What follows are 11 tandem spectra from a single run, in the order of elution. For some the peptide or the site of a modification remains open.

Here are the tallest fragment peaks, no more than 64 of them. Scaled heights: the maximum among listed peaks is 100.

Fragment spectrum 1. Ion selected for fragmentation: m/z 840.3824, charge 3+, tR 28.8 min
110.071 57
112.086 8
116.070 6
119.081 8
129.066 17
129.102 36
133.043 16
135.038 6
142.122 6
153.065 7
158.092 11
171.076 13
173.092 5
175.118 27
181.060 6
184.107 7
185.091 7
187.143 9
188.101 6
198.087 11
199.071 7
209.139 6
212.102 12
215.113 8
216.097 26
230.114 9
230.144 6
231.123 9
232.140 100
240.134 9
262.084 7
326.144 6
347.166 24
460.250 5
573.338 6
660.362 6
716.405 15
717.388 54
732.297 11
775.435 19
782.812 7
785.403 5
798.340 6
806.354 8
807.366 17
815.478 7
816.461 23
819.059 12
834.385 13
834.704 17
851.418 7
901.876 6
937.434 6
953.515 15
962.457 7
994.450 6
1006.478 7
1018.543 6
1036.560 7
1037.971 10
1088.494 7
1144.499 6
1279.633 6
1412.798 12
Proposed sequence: GATNTSNGDTKENEM[Oxidation]HVGSLLN[Deamidated]GR (high)
Elemental formula: C99H163N33O42S
Mass error: -4.0 ppm
Matched intensity: 63%
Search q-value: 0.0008
Organism: Homo sapiens
Neutral mass: 2518.125 Da
Interpreted peaks:
ion	m/z
imm. H	110.071
imm. R-NH3	112.086
b_2	129.066
y_1-NH3	158.092
internal AT	173.092
y_1	175.118
internal TN-CO	188.101
internal TN-H2O	198.087
b_3-H2O	212.102
y_2-NH3	215.113
internal TN	216.097
b_3	230.114
y_2	232.140
b_4-H2O	326.144
y_3	347.166
y_4	460.250
y_5	573.338
y_6	660.362
y_7	717.388
y_8	816.461
p-H2O+++	834.385
p-NH3+++	834.704
y_15++	851.418
b_17++	901.876
y_17++	937.434
y_9	953.515
y_18-CH4SO++	962.457
y_18++	994.450
y_19++	1037.971
y_20++	1088.494
b_22++	1144.499
y_12-CH4SO	1279.633

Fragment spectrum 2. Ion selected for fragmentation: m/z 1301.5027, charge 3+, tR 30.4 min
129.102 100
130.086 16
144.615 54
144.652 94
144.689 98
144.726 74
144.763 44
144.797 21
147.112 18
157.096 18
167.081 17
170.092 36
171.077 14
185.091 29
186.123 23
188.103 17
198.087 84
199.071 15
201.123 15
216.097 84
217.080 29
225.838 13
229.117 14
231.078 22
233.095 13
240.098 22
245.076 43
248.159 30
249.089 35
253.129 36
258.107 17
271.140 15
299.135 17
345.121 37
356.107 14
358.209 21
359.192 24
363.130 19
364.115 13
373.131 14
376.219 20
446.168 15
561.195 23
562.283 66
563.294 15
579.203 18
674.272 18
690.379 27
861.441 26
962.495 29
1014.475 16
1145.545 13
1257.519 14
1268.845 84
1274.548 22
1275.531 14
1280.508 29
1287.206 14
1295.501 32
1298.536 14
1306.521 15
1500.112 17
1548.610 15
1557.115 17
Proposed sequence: GGTM[Oxidation]TDLDEQEDESMETTGKDEDENS[Phospho]TGNKGEQTK (medium)
Neutral mass: 3901.486 Da
Interpreted peaks:
ion	m/z
y_1-H2O	129.102
y_1-NH3	130.086
y_1	147.112
a_3	188.103
b_3-H2O	198.087
b_3	216.097
y_2	248.159
b_4-CH4SO	299.135
b_4-H2O	345.121
y_3-H2O	358.209
y_3-NH3	359.192
b_4	363.130
internal M[Oxidation]TD	364.115
y_3	376.219
b_5-H2O	446.168
b_6-H2O	561.195
y_5	562.283
b_6	579.203
b_7-H2O	674.272
y_6	690.379
y_8	861.441
y_9	962.495
y_11-H3PO4	1145.545
p-H3PO4+++	1268.845
p-H2O+++	1295.501
y_27++	1548.610
y_28-H3PO4++	1557.115

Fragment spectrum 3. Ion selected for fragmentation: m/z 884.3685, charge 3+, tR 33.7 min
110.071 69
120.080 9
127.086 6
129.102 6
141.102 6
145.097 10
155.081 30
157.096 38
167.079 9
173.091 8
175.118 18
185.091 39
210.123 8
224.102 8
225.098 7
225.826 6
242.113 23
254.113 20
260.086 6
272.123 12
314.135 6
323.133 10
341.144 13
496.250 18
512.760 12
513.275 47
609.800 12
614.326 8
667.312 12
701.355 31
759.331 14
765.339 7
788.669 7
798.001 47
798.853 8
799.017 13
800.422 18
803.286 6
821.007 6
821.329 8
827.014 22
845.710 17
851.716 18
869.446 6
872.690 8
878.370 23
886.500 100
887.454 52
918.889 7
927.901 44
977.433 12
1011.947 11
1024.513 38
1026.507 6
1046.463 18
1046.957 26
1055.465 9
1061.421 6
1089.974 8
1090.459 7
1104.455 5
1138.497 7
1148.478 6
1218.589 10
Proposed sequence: ATSPSSS[Phospho]VSGDFDDGHHSVSTPGPSR (medium); ATSPSS[Phospho]SVSGDFDDGHHSVSTPGPSR (very low); ATS[Phospho]PSSSVSGDFDDGHHSVSTPGPSR (very low)
Positional isomers that this scan does not fully resolve.
Organism: Homo sapiens
Neutral mass: 2650.084 Da
Interpreted peaks, taking the likeliest candidate:
ion	m/z
imm. H	110.071
imm. F	120.080
a_2	145.097
b_2-H2O	155.081
internal SP-CO	157.096
b_2	173.091
y_1	175.118
internal SP	185.091
internal HS	225.098
b_3-H2O	242.113
internal SPS-H2O	254.113
internal SGD	260.086
internal SPS	272.123
y_5-NH3	496.250
y_10++	512.760
y_5	513.275
y_12++	609.800
y_6	614.326
y_13++	667.312
y_7	701.355
y_23+++	798.001
y_8	800.422
p-H3PO4+++	851.716
y_9-H2O	869.446
p-H2O+++	878.370
y_9	887.454
y_18-H2O++	918.889
y_18++	927.901
y_19++	977.433
y_20-H3PO4++	1011.947
y_10	1024.513
y_21-H3PO4++	1055.465
y_21++	1104.455
y_12	1218.589

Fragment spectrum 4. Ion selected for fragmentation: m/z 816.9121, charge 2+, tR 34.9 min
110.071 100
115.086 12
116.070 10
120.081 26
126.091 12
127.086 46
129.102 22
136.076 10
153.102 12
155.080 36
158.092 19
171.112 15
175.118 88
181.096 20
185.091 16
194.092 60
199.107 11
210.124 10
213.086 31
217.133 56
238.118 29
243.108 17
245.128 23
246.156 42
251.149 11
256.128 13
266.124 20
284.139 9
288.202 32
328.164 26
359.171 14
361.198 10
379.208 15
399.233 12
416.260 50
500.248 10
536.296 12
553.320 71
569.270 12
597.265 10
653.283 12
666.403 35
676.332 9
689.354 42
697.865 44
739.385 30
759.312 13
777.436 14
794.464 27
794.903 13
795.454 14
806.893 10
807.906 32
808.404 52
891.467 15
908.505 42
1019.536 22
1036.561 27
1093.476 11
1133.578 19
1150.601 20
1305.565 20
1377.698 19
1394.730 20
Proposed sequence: GPTPFN[Ammonia-loss]QNQLHQLR (medium)
Neutral mass: 1631.810 Da
Interpreted peaks:
ion	m/z
imm. H	110.071
imm. F	120.081
a_2	127.086
b_2	155.080
y_1-NH3	158.092
internal PT-CO	171.112
y_1	175.118
internal PT-H2O	181.096
internal PT	199.107
internal PF-CO	217.133
b_3-H2O	238.118
internal QN	243.108
internal PF	245.128
internal LH	251.149
b_3	256.128
internal HQ	266.124
y_2	288.202
internal QLH	379.208
y_3-NH3	399.233
y_3	416.260
b_5	500.248
y_4-NH3	536.296
y_4	553.320
a_6	569.270
b_6	597.265
y_5	666.403
y_11++	689.354
y_6-NH3	777.436
y_6	794.464
p-H2O++	807.906
p-NH3++	808.404
y_7	908.505
y_8-NH3	1019.536
y_8	1036.561
y_9	1133.578
y_11	1377.698

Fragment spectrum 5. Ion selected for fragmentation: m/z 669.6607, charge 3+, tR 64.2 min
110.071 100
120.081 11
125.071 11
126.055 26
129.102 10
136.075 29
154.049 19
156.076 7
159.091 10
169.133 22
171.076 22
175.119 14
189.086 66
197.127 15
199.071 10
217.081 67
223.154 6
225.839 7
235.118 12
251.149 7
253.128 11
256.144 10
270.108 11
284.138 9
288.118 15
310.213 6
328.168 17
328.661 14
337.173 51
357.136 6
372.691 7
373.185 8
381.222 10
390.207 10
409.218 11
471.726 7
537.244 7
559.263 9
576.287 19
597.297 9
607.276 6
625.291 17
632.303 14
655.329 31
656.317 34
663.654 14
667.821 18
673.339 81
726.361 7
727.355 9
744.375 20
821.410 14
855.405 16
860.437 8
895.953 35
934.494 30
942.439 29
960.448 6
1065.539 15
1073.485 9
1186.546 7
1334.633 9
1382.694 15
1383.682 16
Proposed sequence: SEASLHPVLMSE[Dehydrated]APWNTR (medium); SEASLHPVLMS[Dehydrated]EAPWNTR (very low)
Positional isomers that this scan does not fully resolve.
Organism: Homo sapiens
Neutral mass: 2005.960 Da
Interpreted peaks, taking the likeliest candidate:
ion	m/z
imm. H	110.071
imm. W	159.091
internal PV-CO	169.133
y_1	175.119
a_2	189.086
internal PV	197.127
b_2-H2O	199.071
b_2	217.081
internal LH-CO	223.154
internal HP	235.118
internal LH	251.149
internal PW-CO	256.144
b_3-H2O	270.108
internal PW	284.138
b_3	288.118
internal PVL	310.213
y_5-H2O++	328.168
y_5-NH3++	328.661
y_5++	337.173
b_4-H2O	357.136
y_6++	372.691
y_3-NH3	373.185
y_3	390.207
internal ASLH	409.218
y_8++	471.726
y_9++	537.244
y_4-NH3	559.263
y_4	576.287
a_6	597.297
b_6-H2O	607.276
b_6	625.291
b_12++	632.303
y_5-H2O	655.329
y_5-NH3	656.317
p-H2O+++	663.654
b_13++	667.821
y_5	673.339
y_6-H2O	726.361
y_6-NH3	727.355
y_6	744.375
b_8	821.410
y_7	855.405
y_15++	860.437
y_16++	895.953
b_9	934.494
y_8	942.439
b_10	1065.539
y_9	1073.485
y_10	1186.546
b_13	1334.633
y_12	1382.694

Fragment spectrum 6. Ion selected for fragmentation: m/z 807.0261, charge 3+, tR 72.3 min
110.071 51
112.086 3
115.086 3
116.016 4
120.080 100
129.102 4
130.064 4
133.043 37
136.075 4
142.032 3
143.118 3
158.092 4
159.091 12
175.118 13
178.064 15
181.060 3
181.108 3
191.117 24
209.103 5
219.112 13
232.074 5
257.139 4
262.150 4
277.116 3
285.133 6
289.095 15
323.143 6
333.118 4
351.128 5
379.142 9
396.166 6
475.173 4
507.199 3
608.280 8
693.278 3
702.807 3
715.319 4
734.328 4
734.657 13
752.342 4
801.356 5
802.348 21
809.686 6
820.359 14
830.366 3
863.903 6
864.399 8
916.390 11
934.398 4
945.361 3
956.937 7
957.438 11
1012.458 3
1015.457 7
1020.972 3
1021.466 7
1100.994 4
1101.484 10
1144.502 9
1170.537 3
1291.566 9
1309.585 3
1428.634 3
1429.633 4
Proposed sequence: FAC[Carbamidomethyl]QWLNAHFEVNPD[Dehydrated]C[Carbamidomethyl]SVSR (medium)
Neutral mass: 2418.056 Da
Interpreted peaks:
ion	m/z
imm. H	110.071
imm. R-NH3	112.086
imm. F	120.080
imm. C(cam)	133.043
y_1-NH3	158.092
imm. W	159.091
y_1	175.118
internal AH-CO	181.108
a_2	191.117
internal AH	209.103
b_2	219.112
internal AC[Carbamidomethyl]	232.074
internal HF-CO	257.139
y_2	262.150
internal FE	277.116
internal HF	285.133
internal C[Carbamidomethyl]Q	289.095
internal NAH	323.143
b_3	379.142
internal C[Carbamidomethyl]QW	475.173
b_4	507.199
y_5	608.280
b_5	693.278
b_11++	702.807
y_18+++	734.328
b_12++	752.342
p-NH3+++	801.356
y_7	802.348
y_15++	863.903
y_15++ isotope	864.399
y_8	916.390
y_16++	956.937
y_16++ isotope	957.438
y_17-NH3++	1012.458
y_9	1015.457
y_17++	1020.972
y_17++ isotope	1021.466
y_10	1144.502
y_11	1291.566
y_12	1428.634
y_12 isotope	1429.633

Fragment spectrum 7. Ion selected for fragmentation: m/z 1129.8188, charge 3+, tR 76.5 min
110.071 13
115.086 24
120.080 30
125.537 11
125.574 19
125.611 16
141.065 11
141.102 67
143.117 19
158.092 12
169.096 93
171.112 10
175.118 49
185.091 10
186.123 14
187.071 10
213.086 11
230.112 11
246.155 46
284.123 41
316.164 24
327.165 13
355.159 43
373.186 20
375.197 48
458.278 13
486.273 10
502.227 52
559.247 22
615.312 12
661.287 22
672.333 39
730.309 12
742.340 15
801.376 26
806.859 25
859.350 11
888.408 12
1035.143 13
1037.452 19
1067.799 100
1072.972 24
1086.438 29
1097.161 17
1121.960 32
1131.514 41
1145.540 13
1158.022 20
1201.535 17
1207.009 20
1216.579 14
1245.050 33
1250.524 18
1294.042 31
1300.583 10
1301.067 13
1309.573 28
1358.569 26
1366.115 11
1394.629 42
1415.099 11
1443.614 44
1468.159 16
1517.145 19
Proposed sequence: ADPAFGLESSGIAGTTSDEPERIEES[Phospho]GNDEAR (high)
Elemental formula: C135H212N39O61P
Mass error: -2.3 ppm
Matched intensity: 87%
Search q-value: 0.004
Organism: Homo sapiens
Neutral mass: 3386.435 Da
Interpreted peaks:
ion	m/z
imm. F	120.080
internal PA-CO	141.102
internal GL-CO	143.117
y_1-NH3	158.092
internal PA	169.096
internal GL	171.112
y_1	175.118
internal DP-CO	185.091
b_2	187.071
internal DP	213.086
internal AGT	230.112
y_2	246.155
b_3	284.123
internal PAF	316.164
a_4	327.165
b_4	355.159
internal PAFG	373.186
y_3	375.197
b_5	502.227
b_6	559.247
internal PAFGLE	615.312
y_6	661.287
b_7	672.333
y_7-H3PO4	730.309
y_13-H3PO4++	742.340
b_8	801.376
y_14-H3PO4++	806.859
y_8-H3PO4	859.350
b_9	888.408
y_19-H3PO4++	1037.452
y_30+++	1067.799
y_20-H3PO4++	1072.972
y_19++	1086.438
p-H3PO4+++	1097.161
y_20++	1121.960
b_12	1145.540
y_22-H3PO4++	1158.022
y_23-H3PO4++	1201.535
y_22++	1207.009
b_13	1216.579
y_24-H3PO4++	1245.050
y_23++	1250.524
y_24++	1294.042
y_25-H3PO4++	1309.573
y_25++	1358.569
y_26-H3PO4++	1366.115
y_27-H3PO4++	1394.629
y_26++	1415.099
y_27++	1443.614
y_28-H3PO4++	1468.159
y_28++	1517.145

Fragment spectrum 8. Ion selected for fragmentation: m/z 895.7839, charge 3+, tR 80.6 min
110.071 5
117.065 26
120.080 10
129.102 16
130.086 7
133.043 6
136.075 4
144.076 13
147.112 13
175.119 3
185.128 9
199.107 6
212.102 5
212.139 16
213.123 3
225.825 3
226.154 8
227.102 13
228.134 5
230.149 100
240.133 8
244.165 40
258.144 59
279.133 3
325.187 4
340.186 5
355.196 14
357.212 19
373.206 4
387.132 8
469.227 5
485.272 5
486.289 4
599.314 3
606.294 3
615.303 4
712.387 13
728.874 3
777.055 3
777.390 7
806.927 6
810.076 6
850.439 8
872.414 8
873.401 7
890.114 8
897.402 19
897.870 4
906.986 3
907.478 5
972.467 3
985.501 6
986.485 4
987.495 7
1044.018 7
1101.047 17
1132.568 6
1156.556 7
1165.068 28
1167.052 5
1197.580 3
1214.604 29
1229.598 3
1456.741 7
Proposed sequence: [Carbamidomethyl]-SLVQNNC[Carbamidomethyl]LSRPNIFLC[Carbamidomethyl]PEIEPK (medium)
Neutral mass: 2684.330 Da
Interpreted peaks:
ion	m/z
a_1	117.065
imm. F	120.080
y_1-H2O	129.102
y_1-NH3	130.086
imm. C(cam)	133.043
y_1	147.112
internal PE-CO	199.107
internal PN	212.102
y_2-H2O	226.154
internal PE	227.102
internal VQ	228.134
a_2	230.149
b_2-H2O	240.133
y_2	244.165
b_2	258.144
internal PNI	325.187
internal PEI	340.186
y_3-H2O	355.196
b_3	357.212
y_3	373.206
internal C[Carbamidomethyl]PE	387.132
internal PEIE	469.227
b_4	485.272
y_4	486.289
b_5	599.314
b_10-H2O++	606.294
b_10++	615.303
y_6	712.387
y_12++	728.874
y_19+++	777.055
b_13++	777.390
y_13++	806.927
y_20+++	810.076
y_14++	850.439
y_7	872.414
p-NH3+++	890.114
y_15++	906.986
b_15++	907.478
y_8	985.501
b_8	986.485
b_16++	987.495
y_17++	1044.018
y_18++	1101.047
y_9	1132.568
y_19-NH3++	1156.556
y_19++	1165.068
y_20++	1214.604
b_10	1229.598
y_12	1456.741

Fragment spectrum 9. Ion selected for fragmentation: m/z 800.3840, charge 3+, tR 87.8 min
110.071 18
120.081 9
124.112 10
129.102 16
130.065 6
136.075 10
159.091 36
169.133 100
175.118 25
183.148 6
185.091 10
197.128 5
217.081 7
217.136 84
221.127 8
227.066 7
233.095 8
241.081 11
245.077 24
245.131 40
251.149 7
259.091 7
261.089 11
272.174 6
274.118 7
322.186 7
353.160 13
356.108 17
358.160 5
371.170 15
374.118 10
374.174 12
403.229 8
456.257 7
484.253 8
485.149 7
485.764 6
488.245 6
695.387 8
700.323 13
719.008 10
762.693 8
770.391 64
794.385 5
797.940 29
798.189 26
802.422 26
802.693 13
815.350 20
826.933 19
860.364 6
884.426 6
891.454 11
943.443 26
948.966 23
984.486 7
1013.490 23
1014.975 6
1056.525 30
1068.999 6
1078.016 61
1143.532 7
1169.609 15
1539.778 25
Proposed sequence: LMEEDELPSWIIKDD[Dehydrated]AEVER (low); LMEEDELPSWIIKDDAE[Dehydrated]VER (very low)
Positional isomers that this scan does not fully resolve.
Neutral mass: 2398.130 Da
Interpreted peaks, taking the likeliest candidate:
ion	m/z
imm. W	159.091
y_1	175.118
internal PS	185.091
internal ED-CO	217.081
a_2	217.136
internal ED-H2O	227.066
internal ME-CO	233.095
internal EE-H2O	241.081
internal ED	245.077
b_2	245.131
internal EE	259.091
internal ME	261.089
internal SW	274.118
internal PSW-H2O	353.160
internal EED-H2O	356.108
internal DEL	358.160
internal PSW	371.170
internal EED	374.118
b_3	374.174
y_3	403.229
internal LPSW	484.253
y_6	700.323
y_18+++	719.008
y_19+++	762.693
y_13++	770.391
p-H2O+++	794.385
y_7	815.350
y_14++	826.933
b_7	860.364
y_15++	891.454
y_8	943.443
y_16++	948.966
y_17++	1013.490
y_9	1056.525
y_18-H2O++	1068.999
y_18++	1078.016
y_19++	1143.532
y_10	1169.609
y_13	1539.778

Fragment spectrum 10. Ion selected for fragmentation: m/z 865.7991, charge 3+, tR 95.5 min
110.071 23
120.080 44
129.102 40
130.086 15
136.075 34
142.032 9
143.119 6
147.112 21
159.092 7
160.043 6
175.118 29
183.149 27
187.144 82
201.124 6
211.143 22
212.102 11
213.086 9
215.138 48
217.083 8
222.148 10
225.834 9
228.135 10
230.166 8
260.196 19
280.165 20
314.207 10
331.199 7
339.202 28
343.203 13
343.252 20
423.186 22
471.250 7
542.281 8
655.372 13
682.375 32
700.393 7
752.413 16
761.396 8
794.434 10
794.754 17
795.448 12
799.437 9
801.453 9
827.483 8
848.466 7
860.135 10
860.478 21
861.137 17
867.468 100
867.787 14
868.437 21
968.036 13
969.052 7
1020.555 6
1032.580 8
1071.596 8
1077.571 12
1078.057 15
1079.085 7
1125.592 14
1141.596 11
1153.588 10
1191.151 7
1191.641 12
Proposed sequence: TLVQNNC[Carbamidomethyl]LTRPNIYLIPDID[Dehydrated]LK (very low); TLVQNNC[Carbamidomethyl]LTRPNIYLIPD[Dehydrated]IDLK (very low)
Positional isomers that this scan does not fully resolve.
Neutral mass: 2594.375 Da
Interpreted peaks, taking the likeliest candidate:
ion	m/z
y_1-H2O	129.102
y_1-NH3	130.086
imm. Y	136.075
y_1	147.112
a_2	187.144
b_2	215.138
y_2	260.196
b_3	314.207
y_3-H2O	339.202
internal PDID[Dehydrated]	423.186
y_6	682.375
p-NH3+++	860.135
y_17++	1020.555
y_9	1071.596
y_18++	1077.571
y_19++	1141.596

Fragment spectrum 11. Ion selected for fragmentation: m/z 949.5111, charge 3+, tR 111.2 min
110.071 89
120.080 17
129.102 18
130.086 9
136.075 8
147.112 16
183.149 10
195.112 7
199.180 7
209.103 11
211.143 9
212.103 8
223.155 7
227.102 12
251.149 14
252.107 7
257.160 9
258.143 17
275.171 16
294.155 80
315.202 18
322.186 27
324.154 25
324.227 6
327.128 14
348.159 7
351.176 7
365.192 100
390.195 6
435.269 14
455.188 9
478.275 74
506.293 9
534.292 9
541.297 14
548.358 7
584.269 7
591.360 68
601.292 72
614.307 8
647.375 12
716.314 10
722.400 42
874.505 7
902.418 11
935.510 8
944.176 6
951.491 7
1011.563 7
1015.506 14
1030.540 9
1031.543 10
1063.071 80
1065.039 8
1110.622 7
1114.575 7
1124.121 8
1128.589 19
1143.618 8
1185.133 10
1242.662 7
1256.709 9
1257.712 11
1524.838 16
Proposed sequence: [Carbamyl]-LHALLMPPEPIIINHVISVDPNDQK (fairly high)
Elemental formula: C128H208N34O37S
Mass error: -1.6 ppm
Matched intensity: 80%
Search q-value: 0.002
Organism: Homo sapiens
Neutral mass: 2845.511 Da
Interpreted peaks:
ion	m/z
imm. H	110.071
a_1	129.102
y_1-NH3	130.086
y_1	147.112
internal PI-CO	183.149
internal PP	195.112
internal HA	209.103
internal PI	211.143
internal PN	212.103
internal PE	227.102
internal NH	252.107
y_2-H2O	257.160
y_2-NH3	258.143
y_2	275.171
b_2	294.155
internal HAL	322.186
internal PPE	324.154
internal PII	324.227
internal DPN	327.128
internal NHV	351.176
b_3	365.192
y_3	390.195
internal HALL	435.269
internal PNDQ	455.188
b_4	478.275
internal PPEPI	534.292
y_5-NH3	584.269
b_5	591.360
y_5	601.292
internal PPEPII	647.375
y_6	716.314
b_6	722.400
y_8	902.418
y_9	1015.506
y_19++	1063.071
y_10	1114.575
y_20++	1128.589
y_21++	1185.133

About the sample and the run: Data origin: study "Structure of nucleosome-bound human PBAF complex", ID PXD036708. Source organism: Homo sapiens. Sample details: strain: Expi293F; material: purified recombinant PBAF complex bound to acetylated nucleosome; treatment: DSS cross-linking with ADP-BeF3. The digest was prepared with trypsin. The spectra come from Q Exactive, and fragmentation was by HCD.